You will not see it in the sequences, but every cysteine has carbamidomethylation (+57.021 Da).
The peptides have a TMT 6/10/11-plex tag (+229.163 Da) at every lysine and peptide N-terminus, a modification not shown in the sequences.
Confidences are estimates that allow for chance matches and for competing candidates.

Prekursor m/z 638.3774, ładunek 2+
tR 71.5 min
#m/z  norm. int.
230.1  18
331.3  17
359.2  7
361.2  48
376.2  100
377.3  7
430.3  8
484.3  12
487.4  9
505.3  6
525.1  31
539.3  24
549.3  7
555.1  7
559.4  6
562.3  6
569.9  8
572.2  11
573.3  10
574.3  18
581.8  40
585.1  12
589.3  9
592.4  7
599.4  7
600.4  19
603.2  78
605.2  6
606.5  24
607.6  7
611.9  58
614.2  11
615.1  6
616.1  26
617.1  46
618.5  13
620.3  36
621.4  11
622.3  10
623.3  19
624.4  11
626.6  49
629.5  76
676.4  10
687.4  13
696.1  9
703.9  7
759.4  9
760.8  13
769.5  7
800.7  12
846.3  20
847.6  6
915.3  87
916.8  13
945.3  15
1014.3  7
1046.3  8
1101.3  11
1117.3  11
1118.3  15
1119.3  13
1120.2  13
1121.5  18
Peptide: TVGLSLDVSR
Estimated confidence: 99%
Alternatives: none
PTMs: only the fixed ones; Calculated monoisotopic mass: 1274.7397 Da; Precursor error: +0.4 ppm; Matched intensity: 29%; Order not shown by the fragments: S9-R10
Peak identities: 331.3: b1, 361.2: y3, 430.3: b2, 487.4: b3, 572.2: y5-NH3 or a4, 589.3: y5, 600.4: b4, 629.5: parent-H2O++, 676.4: y6, 687.4: b5, 800.7: b6, 846.3: y8, 915.3: b7, 945.3: y9, 1014.3: b8

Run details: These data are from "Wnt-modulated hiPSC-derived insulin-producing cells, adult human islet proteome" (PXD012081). The biological material was derived from Homo sapiens. Experimental condition: run type: fraction series; material: hiPSC-derived pancreatic endocrine cells and adult pancreatic islets (mixed in TMT pool); extract: basic pH reversed-phase peptide fraction. Peptides were generated by digestion with trypsin. Recorded with CID fragmentation (instrument: Orbitrap Fusion). Expect fragment mass errors of up to 0.5 m/z.